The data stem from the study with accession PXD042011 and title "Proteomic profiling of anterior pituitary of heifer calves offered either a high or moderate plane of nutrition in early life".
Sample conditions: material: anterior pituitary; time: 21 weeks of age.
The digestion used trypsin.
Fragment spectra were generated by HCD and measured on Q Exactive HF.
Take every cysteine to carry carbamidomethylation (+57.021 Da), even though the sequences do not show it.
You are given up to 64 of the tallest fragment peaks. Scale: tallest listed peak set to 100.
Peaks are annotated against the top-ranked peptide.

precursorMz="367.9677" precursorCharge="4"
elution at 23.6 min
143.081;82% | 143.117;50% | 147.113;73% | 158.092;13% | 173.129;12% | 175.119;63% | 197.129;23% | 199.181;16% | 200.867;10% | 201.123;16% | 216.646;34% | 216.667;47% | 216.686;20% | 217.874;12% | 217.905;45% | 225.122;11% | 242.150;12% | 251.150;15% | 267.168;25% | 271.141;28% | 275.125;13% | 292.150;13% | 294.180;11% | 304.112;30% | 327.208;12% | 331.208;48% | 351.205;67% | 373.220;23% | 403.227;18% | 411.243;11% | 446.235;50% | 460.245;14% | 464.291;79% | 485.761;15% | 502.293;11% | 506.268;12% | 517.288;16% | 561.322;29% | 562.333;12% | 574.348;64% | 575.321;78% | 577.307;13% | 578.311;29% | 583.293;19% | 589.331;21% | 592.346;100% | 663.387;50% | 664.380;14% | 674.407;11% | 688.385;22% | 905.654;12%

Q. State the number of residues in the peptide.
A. 13 residues in total.

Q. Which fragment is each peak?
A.
| m/z | ion |
|---|---|
| 143.12 | a2 |
| 158.09 | y1-NH3 |
| 175.12 | y1 |
| 292.15 | y5²⁺ |
| 331.21 | y3 |
| 446.24 | y4 |
| 561.32 | b5 |
| 583.29 | y5 |
| 589.33 | b11-H2O²⁺ |
| 674.41 | b6 |

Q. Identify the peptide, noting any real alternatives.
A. GLRPHLLVHDGVR
ID confidence: high, 99%

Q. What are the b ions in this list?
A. b5 and b6.